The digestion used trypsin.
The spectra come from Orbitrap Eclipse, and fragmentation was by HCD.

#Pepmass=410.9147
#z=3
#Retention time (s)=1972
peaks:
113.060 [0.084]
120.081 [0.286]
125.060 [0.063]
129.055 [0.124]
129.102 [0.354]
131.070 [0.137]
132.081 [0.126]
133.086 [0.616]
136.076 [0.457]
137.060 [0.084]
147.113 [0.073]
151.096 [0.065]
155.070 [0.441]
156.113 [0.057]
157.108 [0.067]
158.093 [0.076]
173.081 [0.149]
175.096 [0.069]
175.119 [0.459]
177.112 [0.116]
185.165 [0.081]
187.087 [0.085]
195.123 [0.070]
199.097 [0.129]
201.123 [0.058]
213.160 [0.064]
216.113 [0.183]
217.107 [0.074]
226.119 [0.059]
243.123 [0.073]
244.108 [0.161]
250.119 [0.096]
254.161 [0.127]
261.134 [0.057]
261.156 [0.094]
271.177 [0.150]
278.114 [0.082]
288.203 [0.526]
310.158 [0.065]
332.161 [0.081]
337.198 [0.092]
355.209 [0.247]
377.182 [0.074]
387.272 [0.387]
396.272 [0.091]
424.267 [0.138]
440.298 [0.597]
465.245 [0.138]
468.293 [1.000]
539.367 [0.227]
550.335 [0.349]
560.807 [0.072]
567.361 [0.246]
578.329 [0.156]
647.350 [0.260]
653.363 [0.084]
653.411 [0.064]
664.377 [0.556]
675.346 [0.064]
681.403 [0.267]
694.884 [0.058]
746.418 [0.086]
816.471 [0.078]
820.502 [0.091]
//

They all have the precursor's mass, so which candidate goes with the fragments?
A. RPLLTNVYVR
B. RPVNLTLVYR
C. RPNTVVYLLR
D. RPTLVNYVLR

D, that is, RPTLVNYVLR.

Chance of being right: 99%
Identified fragments:
136.08 → immonium Y
157.11 → y1-H2O
158.09 → y1-NH3
175.12 → y1
185.17 → int. LV-CO
213.16 → int. LV
250.12 → int. NY-CO
254.16 → b2
271.18 → y2-NH3
278.11 → int. NY
288.20 → y2
337.20 → b3-H2O
355.21 → b3
377.18 → int. VNY
387.27 → y3
440.30 → a4
468.29 → b4
539.37 → a5
550.34 → y4
567.36 → b5
647.35 → y5-NH3
653.41 → a6
664.38 → y5
681.40 → b6
746.42 → y6-NH3